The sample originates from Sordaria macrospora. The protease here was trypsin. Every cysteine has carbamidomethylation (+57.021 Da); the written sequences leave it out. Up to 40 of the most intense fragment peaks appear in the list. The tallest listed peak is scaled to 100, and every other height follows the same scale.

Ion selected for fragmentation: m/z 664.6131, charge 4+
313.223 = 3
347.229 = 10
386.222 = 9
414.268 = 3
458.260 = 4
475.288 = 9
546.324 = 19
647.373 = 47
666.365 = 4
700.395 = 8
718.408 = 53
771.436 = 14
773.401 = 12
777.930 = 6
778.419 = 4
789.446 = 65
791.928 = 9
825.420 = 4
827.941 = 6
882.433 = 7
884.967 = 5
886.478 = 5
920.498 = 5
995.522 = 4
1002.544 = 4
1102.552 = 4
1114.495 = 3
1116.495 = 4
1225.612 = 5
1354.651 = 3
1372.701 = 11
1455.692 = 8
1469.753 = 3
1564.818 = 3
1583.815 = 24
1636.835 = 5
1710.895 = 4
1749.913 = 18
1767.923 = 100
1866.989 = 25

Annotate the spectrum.
347.23  y3
475.29  y4
546.32  y5
647.37  y6
718.41  y7
789.45  y8
1002.54  y11
313.22  b3
414.27  b4
773.40  b7
886.48  b8
1102.55  b10
1372.70  b13
1469.75  b14
791.93  b15^2
1710.90  b17
1767.92  b18
1866.99  b19
458.26  y4-17
700.40  y7-18
771.44  y8-18
386.22  y8-18^2
1564.82  b15-18
1636.84  b16-17
1749.91  b18-18

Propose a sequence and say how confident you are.
IAKTETELTDGRGPIAGGVAATAQSLK (prob. 99%)

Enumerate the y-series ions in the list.
y3, y4, y5, y6, y7, y8 and y11.